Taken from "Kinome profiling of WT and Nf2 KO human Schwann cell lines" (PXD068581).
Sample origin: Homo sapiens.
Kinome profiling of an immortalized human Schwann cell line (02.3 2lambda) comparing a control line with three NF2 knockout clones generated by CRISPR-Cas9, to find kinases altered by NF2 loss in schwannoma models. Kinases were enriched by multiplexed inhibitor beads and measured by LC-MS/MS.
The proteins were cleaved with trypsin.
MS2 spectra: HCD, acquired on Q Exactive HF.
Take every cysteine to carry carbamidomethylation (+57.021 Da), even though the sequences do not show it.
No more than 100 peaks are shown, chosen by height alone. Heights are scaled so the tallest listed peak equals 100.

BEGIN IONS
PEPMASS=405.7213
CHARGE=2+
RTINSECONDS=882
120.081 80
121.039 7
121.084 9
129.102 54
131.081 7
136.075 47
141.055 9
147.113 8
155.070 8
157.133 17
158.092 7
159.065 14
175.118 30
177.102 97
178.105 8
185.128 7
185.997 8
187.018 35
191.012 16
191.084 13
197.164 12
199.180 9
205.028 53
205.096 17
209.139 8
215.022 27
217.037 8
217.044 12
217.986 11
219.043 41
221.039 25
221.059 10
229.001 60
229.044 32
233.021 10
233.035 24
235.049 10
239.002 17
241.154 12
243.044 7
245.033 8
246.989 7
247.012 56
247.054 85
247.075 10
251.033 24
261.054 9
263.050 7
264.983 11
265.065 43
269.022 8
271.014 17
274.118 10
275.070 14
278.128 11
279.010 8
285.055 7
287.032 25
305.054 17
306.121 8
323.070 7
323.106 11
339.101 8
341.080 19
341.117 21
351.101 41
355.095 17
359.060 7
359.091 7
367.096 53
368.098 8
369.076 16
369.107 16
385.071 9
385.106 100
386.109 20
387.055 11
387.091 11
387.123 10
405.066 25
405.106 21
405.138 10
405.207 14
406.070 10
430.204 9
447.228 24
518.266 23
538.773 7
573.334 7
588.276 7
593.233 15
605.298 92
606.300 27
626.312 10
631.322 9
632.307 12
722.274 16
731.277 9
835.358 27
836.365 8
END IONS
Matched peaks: 147.113 y1 +K, 626.312 y5, 185.128 b2 +LA, 129.102 y1-H2O, 157.133 a2, 136.075 immonium Y
Best hit: LATYTNK (confidence 0.35); anything else (confidence 0.65)
Neutral mass: 809.428 Da